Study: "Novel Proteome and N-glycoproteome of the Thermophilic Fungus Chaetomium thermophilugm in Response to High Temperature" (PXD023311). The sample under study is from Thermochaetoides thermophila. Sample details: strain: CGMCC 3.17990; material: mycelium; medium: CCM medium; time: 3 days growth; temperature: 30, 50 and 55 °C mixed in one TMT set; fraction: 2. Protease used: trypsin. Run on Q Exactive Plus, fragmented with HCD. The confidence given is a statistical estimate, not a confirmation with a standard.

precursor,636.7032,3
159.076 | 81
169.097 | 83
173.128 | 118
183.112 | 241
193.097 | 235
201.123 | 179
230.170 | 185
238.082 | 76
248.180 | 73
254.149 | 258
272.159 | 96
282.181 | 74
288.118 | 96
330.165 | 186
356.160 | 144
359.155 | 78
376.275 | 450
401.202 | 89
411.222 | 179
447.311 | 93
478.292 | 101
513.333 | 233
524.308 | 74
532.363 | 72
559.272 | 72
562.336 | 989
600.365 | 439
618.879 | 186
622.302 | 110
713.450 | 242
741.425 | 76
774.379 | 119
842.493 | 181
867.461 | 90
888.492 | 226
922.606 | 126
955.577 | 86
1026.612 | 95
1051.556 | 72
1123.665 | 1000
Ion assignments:
mz,ion
376.28,y1 +K[+229.1629]
513.33,y2 +H
600.37,y3 +S
713.45,y4 +I
842.49,y5 +E
955.58,y6 +L
478.29,y6^2+
1026.61,y7 +A
1123.67,y8 +P
562.34,y8^2+
618.88,y9^2+ +I
201.12,b2 +IS
272.16,b3 +A
559.27,b6 +ATD
183.11,b2-H2O
254.15,b3-H2O
173.13,a2
159.08,internal SA
169.10,internal PA
282.18,internal IPA
288.12,internal ATD
330.17,internal TDI
359.16,internal AATD
401.20,internal ATDI
411.22,internal PALE
524.31,internal PALEI
230.17,cleaved tag
Candidate peptides:
- ISAATDIIPALEISHK[+229.1629]: 99%
Modified residues: a TMT 6/10/11-plex tag on K16
Monoisotopic mass: 1907.0931 Da
Error: -2.8 ppm
Share of listed intensity explained: 80%
Cleavages seen: 12 of 15
Protein's organism: Chaetomium thermophilum
Stretches of unproven order: I1-S2, A4-D6